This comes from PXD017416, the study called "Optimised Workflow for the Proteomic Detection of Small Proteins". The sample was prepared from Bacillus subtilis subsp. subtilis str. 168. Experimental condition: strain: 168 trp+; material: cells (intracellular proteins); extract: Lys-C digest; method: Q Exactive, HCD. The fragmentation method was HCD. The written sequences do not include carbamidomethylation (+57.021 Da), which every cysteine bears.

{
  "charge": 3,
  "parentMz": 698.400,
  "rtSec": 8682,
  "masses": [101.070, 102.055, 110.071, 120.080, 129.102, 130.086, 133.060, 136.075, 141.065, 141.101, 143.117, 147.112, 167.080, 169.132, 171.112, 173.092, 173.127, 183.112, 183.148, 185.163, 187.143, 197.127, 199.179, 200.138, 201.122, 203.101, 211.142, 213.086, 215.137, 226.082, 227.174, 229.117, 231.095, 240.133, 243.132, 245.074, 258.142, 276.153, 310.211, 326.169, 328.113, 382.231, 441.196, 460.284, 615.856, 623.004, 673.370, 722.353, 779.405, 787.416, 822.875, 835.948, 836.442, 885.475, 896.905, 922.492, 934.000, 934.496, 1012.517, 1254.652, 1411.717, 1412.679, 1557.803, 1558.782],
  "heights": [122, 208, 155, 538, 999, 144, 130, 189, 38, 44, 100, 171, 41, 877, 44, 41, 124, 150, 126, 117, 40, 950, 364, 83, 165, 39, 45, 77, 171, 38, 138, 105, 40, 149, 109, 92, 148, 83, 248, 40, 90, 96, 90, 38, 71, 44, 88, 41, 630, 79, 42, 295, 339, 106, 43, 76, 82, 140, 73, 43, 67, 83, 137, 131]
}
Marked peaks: 102.055 is imm E; 129.102 is y1-H2O; 130.086 is y1-NH3; 147.112 is y1; 199.179 is a2; 227.174 is b2; 258.142 is y2-H2O; 276.153 is y2; 310.211 is internal-LPV; 326.169 is internal-LPD; 328.113 is internal-PDD; 441.196 is internal-LPDD; 615.856 is y11++; 623.004 is y17+++; 673.370 is y12++; 722.353 is y13-NH3++; 779.405 is y14++; 835.948 is y15++; 836.442 is y15++ 13C; 885.475 is y16++; 934.000 is y17++; 934.496 is y17++ 13C; 1557.803 is y14
Candidate sequences: {"ILPVLPDDLIERATASLEK": "90%"}
Modified residues: none; Elemental formula: C94H161N23O30; Share of listed intensity explained: 45%; Bond coverage: 8 of 18; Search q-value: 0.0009; Organism: Bacillus subtilis; Order not shown by the fragments: P6-D7, L9-L17